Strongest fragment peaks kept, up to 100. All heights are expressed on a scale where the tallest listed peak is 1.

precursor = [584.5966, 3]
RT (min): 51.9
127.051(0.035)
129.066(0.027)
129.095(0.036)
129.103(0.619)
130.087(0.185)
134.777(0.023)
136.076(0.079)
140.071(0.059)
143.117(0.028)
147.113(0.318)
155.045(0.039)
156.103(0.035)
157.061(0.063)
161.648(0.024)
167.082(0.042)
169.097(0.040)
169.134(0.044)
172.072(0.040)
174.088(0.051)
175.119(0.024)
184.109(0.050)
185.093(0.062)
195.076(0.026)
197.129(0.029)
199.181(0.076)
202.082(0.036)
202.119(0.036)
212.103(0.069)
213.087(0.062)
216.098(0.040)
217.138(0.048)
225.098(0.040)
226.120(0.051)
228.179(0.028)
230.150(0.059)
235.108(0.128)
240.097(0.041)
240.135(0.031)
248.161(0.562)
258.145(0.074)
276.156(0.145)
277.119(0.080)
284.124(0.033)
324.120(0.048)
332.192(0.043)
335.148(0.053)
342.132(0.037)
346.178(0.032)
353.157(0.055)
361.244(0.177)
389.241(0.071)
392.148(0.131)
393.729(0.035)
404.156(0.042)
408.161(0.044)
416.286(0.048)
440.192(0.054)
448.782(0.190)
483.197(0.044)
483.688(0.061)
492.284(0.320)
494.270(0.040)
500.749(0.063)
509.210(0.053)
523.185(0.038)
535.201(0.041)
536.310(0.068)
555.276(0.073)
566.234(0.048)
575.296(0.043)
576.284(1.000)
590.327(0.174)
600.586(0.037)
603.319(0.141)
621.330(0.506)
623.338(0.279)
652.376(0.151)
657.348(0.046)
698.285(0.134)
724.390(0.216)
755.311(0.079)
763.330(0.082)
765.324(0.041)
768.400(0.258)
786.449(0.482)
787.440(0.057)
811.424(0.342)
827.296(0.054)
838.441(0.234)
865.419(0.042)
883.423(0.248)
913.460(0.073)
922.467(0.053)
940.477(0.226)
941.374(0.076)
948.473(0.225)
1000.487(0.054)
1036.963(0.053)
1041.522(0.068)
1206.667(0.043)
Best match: SQHSSGNGNDFEMITK - almost certain
PTMs: none; Molecular formula: C71H110N22O28S; Error: +5.6 ppm; Backbone bonds with an ion: 12 of 15; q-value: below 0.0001; Source protein: Translocation protein SEC62 (Sec62, Q8BU14); Protein's organism: Mus musculus; Observed mass: 1750.768 Da
Matched peaks: 129.10 is y1-H2O, 130.09 is y1-NH3, 147.11 is y1, 216.10 is b2, 230.15 is y2-H2O, 248.16 is y2, 335.15 is b3-H2O, 346.18 is MIT internal, 353.16 is b3, 361.24 is y3, 392.15 is DFE internal, 408.16 is FEM internal, 440.19 is b4, 483.69 is b10-H2O^2, 492.28 is y4, 509.21 is b5-H2O, 523.19 is DFEM internal, 566.23 is b11^2, 603.32 is y5-H2O, 621.33 is y5, 698.29 is b7, 755.31 is b8, 768.40 is y6, 865.42 is y7-H2O, 883.42 is y7

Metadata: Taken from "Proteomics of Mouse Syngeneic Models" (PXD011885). Source species: Mus musculus. The sample: strain: A20; tumor type: B cell lymphoma; extract: membrane-enriched fraction. The peptides result from digestion with trypsin. Recorded with HCD fragmentation (instrument: Q Exactive).